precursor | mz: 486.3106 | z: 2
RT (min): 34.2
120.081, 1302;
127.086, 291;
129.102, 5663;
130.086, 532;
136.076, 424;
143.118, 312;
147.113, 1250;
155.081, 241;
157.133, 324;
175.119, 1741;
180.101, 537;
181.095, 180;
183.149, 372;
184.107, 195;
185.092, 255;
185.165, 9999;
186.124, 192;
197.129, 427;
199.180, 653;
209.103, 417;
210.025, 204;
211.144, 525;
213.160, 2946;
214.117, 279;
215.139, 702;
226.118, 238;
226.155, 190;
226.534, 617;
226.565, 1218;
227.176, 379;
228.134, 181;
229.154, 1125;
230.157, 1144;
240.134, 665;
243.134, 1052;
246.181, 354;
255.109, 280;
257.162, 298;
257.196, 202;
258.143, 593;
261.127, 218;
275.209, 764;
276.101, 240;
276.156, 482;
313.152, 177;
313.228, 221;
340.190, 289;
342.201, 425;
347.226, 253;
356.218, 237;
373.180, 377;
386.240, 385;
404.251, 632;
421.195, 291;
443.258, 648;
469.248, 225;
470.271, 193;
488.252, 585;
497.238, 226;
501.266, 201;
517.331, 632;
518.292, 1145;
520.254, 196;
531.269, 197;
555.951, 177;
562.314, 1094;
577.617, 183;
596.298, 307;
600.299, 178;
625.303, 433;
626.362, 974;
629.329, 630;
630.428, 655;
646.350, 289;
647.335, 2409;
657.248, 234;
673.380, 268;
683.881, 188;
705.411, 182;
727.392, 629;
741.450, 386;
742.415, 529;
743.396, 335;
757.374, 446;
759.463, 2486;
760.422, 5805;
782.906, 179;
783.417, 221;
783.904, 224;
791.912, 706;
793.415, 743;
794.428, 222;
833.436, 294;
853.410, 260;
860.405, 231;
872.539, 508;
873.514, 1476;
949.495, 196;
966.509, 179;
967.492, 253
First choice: VIEILEKK
P(correct): 99%
Also possible: none in contention
Modifications: none; Calculated mass: 970.6063 Da; Intensity explained: 38%; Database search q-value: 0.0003; Species: Fervidobacterium pennivorans; Observed mass: 970.607 Da; Residues the ladder does not order: none
Assigned peaks:
mz,ion
129.102,y_1-H2O
130.086,y_1-NH3
147.113,y_1
185.165,a_2
213.160,b_2
257.196,y_2-H2O
275.209,y_2
342.201,b_3
356.218,int(IEI)
386.240,y_3-H2O
404.251,y_3
517.331,y_4
630.428,y_5
741.450,y_6-H2O
759.463,y_6
872.539,y_7
Another precursor seems to contribute: VLLENGTVK/2 at m/z 486.79, with y_2 246.181, y_3 347.226, y_5 518.292, y_6 647.335, y_7 760.422

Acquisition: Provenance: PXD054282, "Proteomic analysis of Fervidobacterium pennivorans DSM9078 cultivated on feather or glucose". The sample was sourced from Fervidobacterium pennivorans DSM 9078. Conditions of this sample: strain: DSM 9078; genome: CP003260. The proteins had been digested by trypsin. The instrument was Orbitrap Exploris 480.